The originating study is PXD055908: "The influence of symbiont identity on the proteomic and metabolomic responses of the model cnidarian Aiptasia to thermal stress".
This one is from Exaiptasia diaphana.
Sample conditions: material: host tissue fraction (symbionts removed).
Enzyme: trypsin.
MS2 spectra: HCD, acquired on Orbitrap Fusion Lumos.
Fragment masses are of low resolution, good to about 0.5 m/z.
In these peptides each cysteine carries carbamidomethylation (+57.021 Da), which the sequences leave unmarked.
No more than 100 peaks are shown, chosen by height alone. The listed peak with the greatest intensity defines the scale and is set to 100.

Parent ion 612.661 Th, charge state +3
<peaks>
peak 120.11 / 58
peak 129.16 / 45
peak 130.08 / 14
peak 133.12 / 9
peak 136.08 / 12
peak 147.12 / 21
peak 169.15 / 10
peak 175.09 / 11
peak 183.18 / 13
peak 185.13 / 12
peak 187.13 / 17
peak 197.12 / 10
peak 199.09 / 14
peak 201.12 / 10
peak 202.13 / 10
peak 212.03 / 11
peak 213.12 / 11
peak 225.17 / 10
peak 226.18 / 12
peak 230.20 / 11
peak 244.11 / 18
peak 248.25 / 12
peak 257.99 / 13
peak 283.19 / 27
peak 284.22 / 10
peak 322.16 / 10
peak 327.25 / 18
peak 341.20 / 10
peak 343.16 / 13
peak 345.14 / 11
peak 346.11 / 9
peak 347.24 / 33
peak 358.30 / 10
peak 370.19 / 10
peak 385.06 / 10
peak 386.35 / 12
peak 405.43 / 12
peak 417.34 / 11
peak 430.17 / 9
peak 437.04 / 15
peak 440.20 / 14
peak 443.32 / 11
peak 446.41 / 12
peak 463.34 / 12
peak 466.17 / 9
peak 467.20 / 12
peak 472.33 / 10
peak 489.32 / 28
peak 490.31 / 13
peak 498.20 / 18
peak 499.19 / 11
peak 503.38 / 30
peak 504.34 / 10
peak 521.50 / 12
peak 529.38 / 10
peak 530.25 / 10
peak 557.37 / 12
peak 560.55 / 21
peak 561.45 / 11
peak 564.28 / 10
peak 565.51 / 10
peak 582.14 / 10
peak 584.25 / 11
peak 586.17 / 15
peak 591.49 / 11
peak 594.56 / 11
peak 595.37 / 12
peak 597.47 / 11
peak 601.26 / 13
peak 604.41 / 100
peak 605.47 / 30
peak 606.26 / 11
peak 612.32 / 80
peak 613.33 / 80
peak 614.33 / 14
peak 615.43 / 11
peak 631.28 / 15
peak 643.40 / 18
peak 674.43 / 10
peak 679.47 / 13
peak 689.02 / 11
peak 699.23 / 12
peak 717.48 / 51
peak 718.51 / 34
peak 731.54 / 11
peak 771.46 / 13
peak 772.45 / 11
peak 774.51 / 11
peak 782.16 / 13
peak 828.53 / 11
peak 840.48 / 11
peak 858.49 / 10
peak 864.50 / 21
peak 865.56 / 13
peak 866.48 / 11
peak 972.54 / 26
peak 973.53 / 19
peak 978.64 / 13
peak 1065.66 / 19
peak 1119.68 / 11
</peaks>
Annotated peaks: y1 +K at 147.12 | y3 +SI at 347.24 | y4 +V at 446.41 | y5 +G at 503.38 | y6 +T at 604.41 | y7 +L at 717.48 | y8 +F at 864.50 | y9 +N at 978.64 | y10 +S at 1065.66 | y11²⁺ +Q at 597.47 | y13²⁺ +PG at 674.43 | b4 at 489.32 | b6 +PG at 643.40 | b7 +Q at 771.46 | b7²⁺ at 386.35 | b8 +S at 858.49 | b9 +N at 972.54 | b10²⁺ +F at 560.55 | y1-H2O at 129.16 | b2-NH3 at 225.17 | b8-H2O at 840.48 | immonium F at 120.11 | y5 isotope at 504.34 | y6 isotope at 605.47 | y8 isotope at 865.56 | b9 isotope at 973.53
Proposed sequence: KLSCPGQSNFLTGVSIK
Probability correct: 99%
Alternatives: none in contention
Modifications: only the fixed ones
Calculated monoisotopic mass: 1834.9611 Da
Matched intensity: 38%
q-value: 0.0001
Protein: Vitelline membrane outer layer protein 1 homolog (A0A913WQK0)
Location: 103-119
Residues the ladder does not order: K1-C4, P5-G6, S15-I16